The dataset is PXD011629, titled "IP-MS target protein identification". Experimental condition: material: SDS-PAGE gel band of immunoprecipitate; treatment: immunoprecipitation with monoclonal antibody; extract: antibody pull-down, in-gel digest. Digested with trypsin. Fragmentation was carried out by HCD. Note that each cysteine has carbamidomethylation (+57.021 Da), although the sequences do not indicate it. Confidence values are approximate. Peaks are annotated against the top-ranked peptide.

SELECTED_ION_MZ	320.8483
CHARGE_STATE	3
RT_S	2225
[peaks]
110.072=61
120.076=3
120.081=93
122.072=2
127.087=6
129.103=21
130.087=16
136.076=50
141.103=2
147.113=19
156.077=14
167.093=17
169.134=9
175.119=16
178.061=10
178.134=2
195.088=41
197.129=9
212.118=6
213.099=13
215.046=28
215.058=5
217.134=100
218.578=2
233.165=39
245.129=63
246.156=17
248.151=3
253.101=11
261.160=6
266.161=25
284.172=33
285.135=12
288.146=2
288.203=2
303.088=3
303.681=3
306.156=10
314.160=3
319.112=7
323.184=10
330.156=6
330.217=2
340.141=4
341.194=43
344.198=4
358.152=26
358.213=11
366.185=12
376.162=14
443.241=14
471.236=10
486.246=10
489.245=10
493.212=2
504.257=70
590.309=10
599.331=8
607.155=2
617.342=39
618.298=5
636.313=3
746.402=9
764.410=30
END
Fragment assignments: 147.113 -> y1 +K | 284.172 -> y2 +H | 341.194 -> y3 +G | 504.257 -> y4 +Y | 617.342 -> y5 +I | 764.410 -> y6 +F | 197.129 -> b2 +VP | 344.198 -> b3 +F | 129.103 -> y1-H2O | 130.087 -> y1-NH3 | 266.161 -> y2-H2O | 323.184 -> y3-H2O | 486.246 -> y4-H2O | 169.134 -> a2 | 167.093 -> int GH-CO | 195.088 -> int GH | 217.134 -> int PF-CO | 233.165 -> int FI-CO | 245.129 -> int PF | 261.160 -> int FI | 358.152 -> int YGH | 358.213 -> int PFI | 471.236 -> int IYGH | 110.072 -> H immonium | 120.081 -> F immonium | 136.076 -> Y immonium
Match: VPFIYGHK
Certainty: 99%
PTMs: none
Molecular formula: C48H69N11O10
Precursor error: +0.2 ppm
Explained intensity: 75%
Backbone bonds with an ion: 6 of 7
From protein: Very-long-chain enoyl-CoA reductase (TECR, Q9NZ01)
Residues: 109-116